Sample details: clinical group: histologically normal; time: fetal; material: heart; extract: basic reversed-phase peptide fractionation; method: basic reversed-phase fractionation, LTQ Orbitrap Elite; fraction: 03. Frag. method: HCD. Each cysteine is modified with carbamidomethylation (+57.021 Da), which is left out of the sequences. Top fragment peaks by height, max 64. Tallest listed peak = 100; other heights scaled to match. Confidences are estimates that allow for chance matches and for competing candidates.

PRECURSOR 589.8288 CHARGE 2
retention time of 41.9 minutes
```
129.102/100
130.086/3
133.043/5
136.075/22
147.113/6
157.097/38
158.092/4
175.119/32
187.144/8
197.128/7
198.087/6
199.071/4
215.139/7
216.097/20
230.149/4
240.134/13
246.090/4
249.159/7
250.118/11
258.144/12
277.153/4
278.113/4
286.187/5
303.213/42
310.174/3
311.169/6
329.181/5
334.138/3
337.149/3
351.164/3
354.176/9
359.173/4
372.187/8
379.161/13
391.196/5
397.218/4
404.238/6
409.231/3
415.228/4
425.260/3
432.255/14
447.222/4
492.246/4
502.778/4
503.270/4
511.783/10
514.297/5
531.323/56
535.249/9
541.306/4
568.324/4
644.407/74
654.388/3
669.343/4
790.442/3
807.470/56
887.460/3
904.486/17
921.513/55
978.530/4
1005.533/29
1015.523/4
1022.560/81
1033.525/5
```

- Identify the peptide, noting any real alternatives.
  {"[Carbamyl]-ITNYIVEKR": "99%"}

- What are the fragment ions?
  129.102 a1 | 136.075 immonium Y | 157.097 b1 | 158.092 y1-NH3 | 175.119 y1 | 198.087 internal-TN-H2O | 216.097 internal-TN | 230.149 a2 | 240.134 b2-H2O | 249.159 internal-YI-CO | 250.118 internal-NY-CO | 258.144 b2 | 277.153 internal-YI | 278.113 internal-NY | 286.187 y2-NH3 | 303.213 y2 | 354.176 b3-H2O | 372.187 b3 | 379.161 internal-TNY | 391.196 internal-NYI | 404.238 y6^2+ | 415.228 y3-NH3 | 432.255 y3 | 492.246 internal-TNYI | 502.778 b8^2+ | 503.270 y8-NH3^2+ | 511.783 y8^2+ | 514.297 y4-NH3 | 531.323 y4 | 535.249 b4 | 644.407 y5 | 790.442 y6-NH3 | 807.470 y6 | 904.486 y7-NH3 | 921.513 y7 | 1005.533 y8-NH3 | 1022.560 y8